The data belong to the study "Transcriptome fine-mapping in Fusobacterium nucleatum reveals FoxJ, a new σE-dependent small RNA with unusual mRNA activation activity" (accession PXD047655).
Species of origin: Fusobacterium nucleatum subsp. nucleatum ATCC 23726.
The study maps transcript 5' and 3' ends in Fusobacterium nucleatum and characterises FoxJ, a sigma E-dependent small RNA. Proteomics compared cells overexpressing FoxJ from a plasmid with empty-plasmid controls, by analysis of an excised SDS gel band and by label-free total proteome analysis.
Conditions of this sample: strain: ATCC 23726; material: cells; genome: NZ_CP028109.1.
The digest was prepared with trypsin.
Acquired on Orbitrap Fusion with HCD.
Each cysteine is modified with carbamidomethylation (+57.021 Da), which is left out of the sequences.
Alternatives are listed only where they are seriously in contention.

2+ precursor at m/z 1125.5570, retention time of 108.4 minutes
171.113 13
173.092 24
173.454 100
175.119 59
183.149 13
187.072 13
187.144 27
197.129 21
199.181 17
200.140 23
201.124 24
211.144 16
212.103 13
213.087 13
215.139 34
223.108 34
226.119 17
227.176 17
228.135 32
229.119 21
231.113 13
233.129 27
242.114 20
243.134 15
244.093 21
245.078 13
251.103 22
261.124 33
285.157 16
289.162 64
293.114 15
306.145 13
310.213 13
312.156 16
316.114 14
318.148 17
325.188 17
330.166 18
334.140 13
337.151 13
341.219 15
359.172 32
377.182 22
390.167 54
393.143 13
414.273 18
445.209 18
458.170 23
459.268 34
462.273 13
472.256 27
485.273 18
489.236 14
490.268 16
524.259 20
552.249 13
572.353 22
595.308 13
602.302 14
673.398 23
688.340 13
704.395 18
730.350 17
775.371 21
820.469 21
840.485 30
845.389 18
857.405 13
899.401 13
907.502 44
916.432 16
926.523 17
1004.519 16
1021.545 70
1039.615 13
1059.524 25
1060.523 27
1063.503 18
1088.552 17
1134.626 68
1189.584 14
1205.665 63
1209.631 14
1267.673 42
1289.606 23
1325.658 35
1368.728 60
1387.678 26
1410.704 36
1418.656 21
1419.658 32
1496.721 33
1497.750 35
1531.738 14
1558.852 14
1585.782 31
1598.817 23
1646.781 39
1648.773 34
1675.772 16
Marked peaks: b2 at 201.124, b5 at 552.249, y5 at 602.302, y8 at 845.389, y9-17 at 899.401, y9 at 916.432, y10 at 1063.503, y13 at 1387.678, y15 at 1585.782
Potential peptides:
1. ISFM[+15.9949]GLPTPNIFAGGENFHGK (prob. 0.90)
Calculated monoisotopic mass: 2249.0939 Da
Explained intensity: 7%
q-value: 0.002
Protein: Peptidase T (pepT, P58794)
Protein positions: 366-386
Protein's organism: Fusobacterium nucleatum
Order not fixed by the main ion series: I1-S2, F3-G5, P7-T8, P9-I11, G14-E16, N17-K21